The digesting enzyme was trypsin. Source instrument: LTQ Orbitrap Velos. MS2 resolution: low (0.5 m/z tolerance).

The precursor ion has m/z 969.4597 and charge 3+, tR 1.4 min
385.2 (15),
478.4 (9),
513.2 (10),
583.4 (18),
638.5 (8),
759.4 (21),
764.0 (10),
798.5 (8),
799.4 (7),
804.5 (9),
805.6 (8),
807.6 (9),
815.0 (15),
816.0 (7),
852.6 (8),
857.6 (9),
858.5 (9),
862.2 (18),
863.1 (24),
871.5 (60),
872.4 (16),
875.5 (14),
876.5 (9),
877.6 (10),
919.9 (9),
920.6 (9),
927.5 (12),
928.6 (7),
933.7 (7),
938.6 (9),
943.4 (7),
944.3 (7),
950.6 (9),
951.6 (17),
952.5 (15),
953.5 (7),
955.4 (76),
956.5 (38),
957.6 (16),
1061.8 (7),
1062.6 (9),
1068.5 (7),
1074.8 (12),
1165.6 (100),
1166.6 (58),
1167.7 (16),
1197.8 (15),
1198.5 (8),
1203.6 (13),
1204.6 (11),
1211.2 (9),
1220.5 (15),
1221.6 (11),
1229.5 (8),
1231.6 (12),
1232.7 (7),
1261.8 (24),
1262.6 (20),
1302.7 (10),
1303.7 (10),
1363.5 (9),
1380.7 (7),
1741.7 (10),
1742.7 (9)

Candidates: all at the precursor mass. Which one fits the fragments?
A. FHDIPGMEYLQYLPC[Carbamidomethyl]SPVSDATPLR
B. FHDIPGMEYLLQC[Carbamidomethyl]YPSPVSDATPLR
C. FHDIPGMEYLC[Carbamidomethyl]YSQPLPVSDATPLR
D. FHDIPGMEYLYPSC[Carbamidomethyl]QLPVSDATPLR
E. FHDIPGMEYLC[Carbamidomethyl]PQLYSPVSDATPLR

C
The number of matched b and y ions is 15 for A, 15 for B, 24 for C, 16 for D and 15 for E.

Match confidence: very strong
Peaks accounted for:
  385.2 y3 +PLR
  759.4 y7
  955.4 y9 +PV
  478.4 y9++
  1068.5 y10 +L
  1165.6 y11 +P
  583.4 y11++
  1380.7 y13 +SQ
  852.6 y15++ +C[Carbamidomethyl]Y
  1197.8 y21++
  513.2 b4
  927.5 b8
  1203.6 b10 +YL
  1363.5 b11 +C[Carbamidomethyl]
  764.0 b12++ +Y
  807.6 b13++ +S
  1741.7 b14 +Q
  871.5 b14++
  919.9 b15++ +P
  1074.8 b18++ +LPV
  1211.2 b21++ +SDA
  1261.8 b22++ +T
  638.5 y12-H2O++
  1302.7 y23-H2O++
  928.6 b8 isotope
  956.5 y9 isotope
  1166.6 y11 isotope
  1204.6 b10 isotope
  1742.7 b14 isotope